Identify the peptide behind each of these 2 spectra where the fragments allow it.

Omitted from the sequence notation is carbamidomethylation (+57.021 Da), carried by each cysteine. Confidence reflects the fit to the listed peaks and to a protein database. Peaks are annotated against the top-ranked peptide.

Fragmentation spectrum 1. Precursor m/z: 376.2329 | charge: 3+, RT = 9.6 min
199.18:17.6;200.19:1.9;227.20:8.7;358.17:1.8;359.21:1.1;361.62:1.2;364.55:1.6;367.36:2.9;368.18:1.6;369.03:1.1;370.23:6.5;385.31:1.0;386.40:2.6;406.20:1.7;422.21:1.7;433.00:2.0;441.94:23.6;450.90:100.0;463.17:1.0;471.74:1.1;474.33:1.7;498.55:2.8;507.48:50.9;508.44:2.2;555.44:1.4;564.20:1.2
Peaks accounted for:
mz,ion
199.18,a2
227.20,b2
370.23,prec-H2O^3
386.40,y7^2
441.94,y8-H2O^2 or b8^2
450.90,y8^2
507.48,y9^2
Suggested sequence: IIEIANKTPK
Probability correct: 90%

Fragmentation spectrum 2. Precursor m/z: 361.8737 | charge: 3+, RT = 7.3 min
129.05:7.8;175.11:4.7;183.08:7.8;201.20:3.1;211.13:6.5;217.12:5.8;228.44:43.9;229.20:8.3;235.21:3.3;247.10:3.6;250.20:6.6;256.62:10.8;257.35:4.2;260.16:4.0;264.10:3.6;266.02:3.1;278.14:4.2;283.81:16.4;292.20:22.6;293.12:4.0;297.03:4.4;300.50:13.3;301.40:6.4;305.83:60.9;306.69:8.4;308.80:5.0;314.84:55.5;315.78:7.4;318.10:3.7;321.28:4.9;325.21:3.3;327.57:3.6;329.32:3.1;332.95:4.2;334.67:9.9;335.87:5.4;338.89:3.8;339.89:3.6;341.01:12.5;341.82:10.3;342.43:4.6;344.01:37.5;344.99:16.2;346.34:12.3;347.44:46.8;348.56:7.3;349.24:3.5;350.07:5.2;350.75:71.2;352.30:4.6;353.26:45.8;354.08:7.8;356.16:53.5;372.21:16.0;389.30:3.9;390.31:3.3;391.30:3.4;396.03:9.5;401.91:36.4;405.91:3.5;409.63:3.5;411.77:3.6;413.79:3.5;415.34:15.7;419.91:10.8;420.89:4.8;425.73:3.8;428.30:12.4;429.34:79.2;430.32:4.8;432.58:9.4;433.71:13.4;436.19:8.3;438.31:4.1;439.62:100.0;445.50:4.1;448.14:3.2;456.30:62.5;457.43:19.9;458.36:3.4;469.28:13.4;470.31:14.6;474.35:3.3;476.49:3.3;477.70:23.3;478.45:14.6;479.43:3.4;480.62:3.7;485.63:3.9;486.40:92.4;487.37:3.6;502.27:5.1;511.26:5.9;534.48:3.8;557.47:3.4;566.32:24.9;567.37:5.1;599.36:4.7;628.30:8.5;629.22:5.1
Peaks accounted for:
mz,ion
260.16,y2
305.83,b7-H2O^2 or y6-H2O^2
314.84,y6^2 or b7^2
356.16,prec-H2O^3
456.30,y4
457.43,y4 M+1
469.28,b10^2
628.30,b7 or y6
Suggested sequence: TPGSLGDPVLK
Probability correct: 25%

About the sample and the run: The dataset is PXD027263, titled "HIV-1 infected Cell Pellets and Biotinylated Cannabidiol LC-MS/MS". The biological source of the sample is Homo sapiens. The study asks whether cannabidiol (CBD) acts on autophagy in HIV-1 infected myeloid cells. Lysates of HIV-1 infected U1 monocytes and PMA-differentiated U1 macrophages were pulled down with biotinylated CBD or D-biotin control on streptavidin beads, washed at low (TNE50) or high (TNE300) salt, and bound proteins were identified by LC-MS/MS. Sample conditions: strain: U1 (HIV-1 infected promonocytic cell line); material: cell lysate, monocytes; treatment: D-biotin (control bait); extract: streptavidin pull-down, low salt wash (TNE50 + 0.1% NP40). Cleaved with trypsin. Precursors were fragmented using CID; instrument: Orbitrap Fusion. MS2 resolution: low (0.5 m/z tolerance).